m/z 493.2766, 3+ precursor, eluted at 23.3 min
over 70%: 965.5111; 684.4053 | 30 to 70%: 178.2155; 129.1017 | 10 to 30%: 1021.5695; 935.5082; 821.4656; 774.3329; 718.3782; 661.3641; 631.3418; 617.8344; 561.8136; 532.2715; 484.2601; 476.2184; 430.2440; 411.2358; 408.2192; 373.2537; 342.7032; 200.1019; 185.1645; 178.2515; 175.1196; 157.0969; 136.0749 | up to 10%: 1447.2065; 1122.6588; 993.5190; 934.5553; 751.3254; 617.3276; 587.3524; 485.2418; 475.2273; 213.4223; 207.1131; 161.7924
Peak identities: 175.12 (y1), 373.25 (y3), 587.35 (y5), 684.41 (y6), 342.70 (y6 2+), 821.47 (y7), 411.24 (y7 2+), 934.56 (y8), 1021.57 (y9), 561.81 (y10 2+), 661.36 (y12 2+), 157.10 (b2), 617.33 (y11-NH3 2+), 129.10 (a2), 200.10 (int(AQ)), 617.83 (y11-NH3 2+ isotope)
Proposed sequence: GVAQTSLHPVDVVR, 0.99
Modifications: none
Formula: C64H108N20O20
Mass error: +2.1 ppm
Intensity explained: 48%
Cleavages seen: 9 of 13
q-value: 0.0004
From protein: Uncharacterized protein (I4F81_001431, A0ACC3BMW6)
Position in protein: 64-77
Neutral mass: 1476.808 Da
Residues whose order the peaks leave open: G1-V2, A3-Q4, V10-D11

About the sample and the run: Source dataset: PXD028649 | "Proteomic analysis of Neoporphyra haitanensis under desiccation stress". Source organism: Pyropia haitanensis. The sample: material: thalli; treatment: desiccation to 5% relative water content. The sample was digested using trypsin. Setup: Orbitrap Fusion Lumos, HCD.